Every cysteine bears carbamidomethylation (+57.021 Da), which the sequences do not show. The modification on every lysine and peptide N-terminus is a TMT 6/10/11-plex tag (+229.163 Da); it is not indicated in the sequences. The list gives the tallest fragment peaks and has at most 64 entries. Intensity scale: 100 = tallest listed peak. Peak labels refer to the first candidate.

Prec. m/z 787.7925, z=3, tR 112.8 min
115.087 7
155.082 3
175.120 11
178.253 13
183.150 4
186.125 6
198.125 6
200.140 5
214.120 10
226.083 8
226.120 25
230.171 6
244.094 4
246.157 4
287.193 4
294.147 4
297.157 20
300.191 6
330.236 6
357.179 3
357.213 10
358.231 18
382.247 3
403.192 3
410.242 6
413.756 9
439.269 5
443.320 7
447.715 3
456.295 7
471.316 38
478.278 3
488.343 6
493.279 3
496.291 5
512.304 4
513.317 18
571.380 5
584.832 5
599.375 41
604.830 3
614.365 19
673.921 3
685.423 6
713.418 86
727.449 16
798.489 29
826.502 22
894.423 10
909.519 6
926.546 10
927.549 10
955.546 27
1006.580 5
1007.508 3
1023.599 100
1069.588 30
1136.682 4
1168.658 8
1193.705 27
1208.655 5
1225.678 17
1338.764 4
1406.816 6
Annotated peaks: 175.120 y1 +R, 246.157 y2 +A, 456.295 y4 +PI, 513.317 y5 +G, 614.365 y6 +T, 727.449 y7 +L, 798.489 y8 +A, 926.546 y9 +Q, 1023.599 y10 +P, 512.304 y10^2, 1136.682 y11 +L, 1193.705 y12 +G, 1406.816 y14 +NV, 287.193 b1 +G, 358.231 b2 +A, 471.316 b3 +L, 599.375 b4 +Q, 713.418 b5 +N, 826.502 b6 +L, 955.546 b7 +E, 1069.588 b8 +N, 1168.658 b9 +V, 1225.678 b10 +G, 1338.764 b11 +L, 439.269 y4-NH3, 496.291 y5-NH3, 909.519 y9-NH3, 1006.580 y10-NH3, 1208.655 b10-NH3, 330.236 a2, 443.320 a3, 571.380 a4, 685.423 a5, 927.549 a7, 155.082 internal GP, 186.125 internal NV-CO, 198.125 internal PQ-CO, 214.120 internal NV, 226.083 internal EN-H2O, 226.120 internal PQ, 244.094 internal EN, 297.157 internal PQA, 357.179 internal NLE, 410.242 internal LPQA, 230.171 tag ion
Peptide call: GALQNLENVGLPQALTGPIAR
Match probability: 99%
Modifications: only the fixed ones
Elemental formula: C101[13C]4H178N29[15N]O31
Theoretical neutral mass: 2360.3379 Da
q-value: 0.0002
Protein match: NAD-dependent glycerol-3-phosphate dehydrogenase domain protein (Dhaf_0154, B8FZD9)
Residues: 210-230
Protein's organism: Desulfitobacterium hafniense
Measured neutral mass: 2360.356 Da
Order taken from the database: P18-I19

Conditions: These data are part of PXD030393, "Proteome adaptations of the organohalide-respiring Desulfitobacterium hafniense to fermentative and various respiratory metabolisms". The specimen is from Desulfitobacterium hafniense DCB-2. Sample conditions: strain: DCB-2; material: cells; extract: OFF-Gel peptide fraction; fraction: 07. Protein digestion was performed with trypsin. Instrument used: Orbitrap Fusion Lumos. Fragmentation used: HCD.